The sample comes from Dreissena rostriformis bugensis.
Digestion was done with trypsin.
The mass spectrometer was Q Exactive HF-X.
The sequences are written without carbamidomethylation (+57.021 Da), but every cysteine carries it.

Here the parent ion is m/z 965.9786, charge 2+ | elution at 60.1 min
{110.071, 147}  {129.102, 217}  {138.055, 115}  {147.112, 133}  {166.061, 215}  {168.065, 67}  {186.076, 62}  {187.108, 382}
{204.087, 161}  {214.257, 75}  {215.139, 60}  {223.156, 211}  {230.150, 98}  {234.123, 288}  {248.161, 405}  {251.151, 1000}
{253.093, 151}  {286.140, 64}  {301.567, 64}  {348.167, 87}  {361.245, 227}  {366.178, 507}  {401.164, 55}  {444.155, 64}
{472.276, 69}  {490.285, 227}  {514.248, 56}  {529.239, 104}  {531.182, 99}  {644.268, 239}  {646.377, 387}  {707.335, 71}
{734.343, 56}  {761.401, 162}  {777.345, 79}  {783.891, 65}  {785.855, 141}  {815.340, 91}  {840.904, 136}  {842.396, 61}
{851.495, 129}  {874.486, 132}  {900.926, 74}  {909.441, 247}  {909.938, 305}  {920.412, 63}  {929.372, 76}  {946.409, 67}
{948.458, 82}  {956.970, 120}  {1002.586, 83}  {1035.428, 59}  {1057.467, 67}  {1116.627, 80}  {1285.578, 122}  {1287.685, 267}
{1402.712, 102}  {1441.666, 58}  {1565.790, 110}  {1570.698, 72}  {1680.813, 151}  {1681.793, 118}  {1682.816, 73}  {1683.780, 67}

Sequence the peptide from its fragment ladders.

The neutral mass calculated from the precursor m/z 965.9786 and charge 2+ is 1929.943 Da.

y series | from C-terminus | start H2O + H+ (19.018):
y1 147.112: +128.094 = K
y2 248.161: +101.049 = T
y3 361.245: +113.084 = L/I
y4 490.285: +129.040 = E
y? 646.377: +156.092 = a gap that may be R, or G + V (this step gives no order)
y? 761.401: +115.024 = D
y? 874.486: +113.085 = L/I
y? 1002.586: +128.100 = K
y? 1116.627: +114.041 = N
y? 1287.685: +171.058 = a gap that may be G + N (this step gives no order)
y? 1402.712: +115.027 = D
y? 1565.790: +163.078 = Y
y? 1680.813: +115.023 = D
End of the y ladder to MH+: 250.14 = a gap that may be H + L/I (this step gives no order)

b series, reading in from the N-terminus, initial value a proton (1.007):
b2 251.151: +250.144 = a gap that may be H + L/I (this step gives no order)
b3 366.178: +115.027 = D
b4 529.239: +163.061 = Y
b5 644.268: +115.029 = D
b7 815.340: +171.072 = a gap that may be G + N (this step gives no order)
b8 929.372: +114.032 = N
b9 1057.467: +128.095 = K
b11 1285.578: +228.111 = a gap that may be D + L/I, or E + V, or M + P (this step gives no order)
b? 1441.666: +156.088 = a gap that may be R, or G + V (this step gives no order)
b? 1570.698: +129.032 = E
b? 1683.780: +113.082 = L/I
Beyond the last b ion, up to the whole peptide (MH+, less water): 229.16 = a gap that may be K + T (this step gives no order)

Partial sequence: <250.144>DYD<171.072>NKLD<156.088>ELTK. Any L could be I.

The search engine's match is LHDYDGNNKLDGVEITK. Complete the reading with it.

250.144: LH, 250.143 by calculation
171.072: GN, 171.064 by calculation
156.088: GV, 156.090 by calculation
Total: 1929.943 Da calculated, 1929.943 Da from the precursor.

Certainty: 0.99
Fragment ions: 110.071 is immonium H, 129.102 is y_1-18, 147.112 is y_1, 215.139 is int IT, 223.156 is a_2, 230.150 is y_2-18, 248.161 is y_2, 251.151 is b_2, 253.093 is int HD, 286.140 is int LDG, 348.167 is b_3-18, 361.245 is y_3, 366.178 is b_3, 401.164 is int DGVE, 472.276 is y_4-18, 490.285 is y_4, 529.239 is b_4, 531.182 is int HDYD, 644.268 is b_5, 646.377 is y_6, 761.401 is y_7, 777.345 is b_14-17^2+, 785.855 is b_14^2+, 815.340 is b_7, 840.904 is y_15^2+, 842.396 is b_15^2+, 874.486 is y_8, 900.926 is y_16-17^2+, 909.441 is y_16^2+, 909.938 is y_16^2+ M+1, 929.372 is b_8, 956.970 is precursor-18^2+, 1002.586 is y_9, 1057.467 is b_9, 1116.627 is y_10, 1285.578 is b_11, 1287.685 is y_12, 1402.712 is y_13, 1441.666 is b_13, 1565.790 is y_14, 1570.698 is b_14, 1680.813 is y_15, 1683.780 is b_15